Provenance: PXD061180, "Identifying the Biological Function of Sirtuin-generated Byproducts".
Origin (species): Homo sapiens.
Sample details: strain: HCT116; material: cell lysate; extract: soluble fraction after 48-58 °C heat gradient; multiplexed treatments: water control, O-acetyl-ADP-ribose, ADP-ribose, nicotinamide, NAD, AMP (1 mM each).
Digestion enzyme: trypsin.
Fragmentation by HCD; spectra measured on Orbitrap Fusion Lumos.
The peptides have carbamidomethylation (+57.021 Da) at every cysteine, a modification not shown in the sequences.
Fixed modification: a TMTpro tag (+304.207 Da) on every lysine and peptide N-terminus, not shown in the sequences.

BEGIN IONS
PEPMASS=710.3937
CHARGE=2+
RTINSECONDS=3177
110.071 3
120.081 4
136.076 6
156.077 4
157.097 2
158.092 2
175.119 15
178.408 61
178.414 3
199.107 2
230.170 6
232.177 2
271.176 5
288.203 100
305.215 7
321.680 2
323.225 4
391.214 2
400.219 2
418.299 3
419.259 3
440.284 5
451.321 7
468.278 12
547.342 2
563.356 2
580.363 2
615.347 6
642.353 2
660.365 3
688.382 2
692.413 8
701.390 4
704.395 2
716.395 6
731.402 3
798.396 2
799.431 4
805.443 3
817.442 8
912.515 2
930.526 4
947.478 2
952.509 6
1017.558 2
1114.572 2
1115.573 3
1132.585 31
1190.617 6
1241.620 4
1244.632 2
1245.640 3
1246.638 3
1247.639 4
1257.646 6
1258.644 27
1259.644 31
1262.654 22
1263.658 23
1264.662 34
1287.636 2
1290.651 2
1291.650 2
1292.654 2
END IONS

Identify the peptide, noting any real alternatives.
YFTTLSDLR
ID confidence: secure, 99%

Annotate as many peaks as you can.
imm. F (120.081), imm. Y (136.076), y1-NH3 (158.092), y1 (175.119), y2-NH3 (271.176), y2 (288.203), cleaved tag (305.215), a1 (440.284), b1 (468.278), b2 (615.347), prec-H2O^2 (701.390), y6 (704.395), b3 (716.395), b4-H2O (799.431), y7 (805.443), b4 (817.442), b5-H2O (912.515), b5 (930.526), y8 (952.509), b6 (1017.558), b7-H2O (1114.572), b7 (1132.585)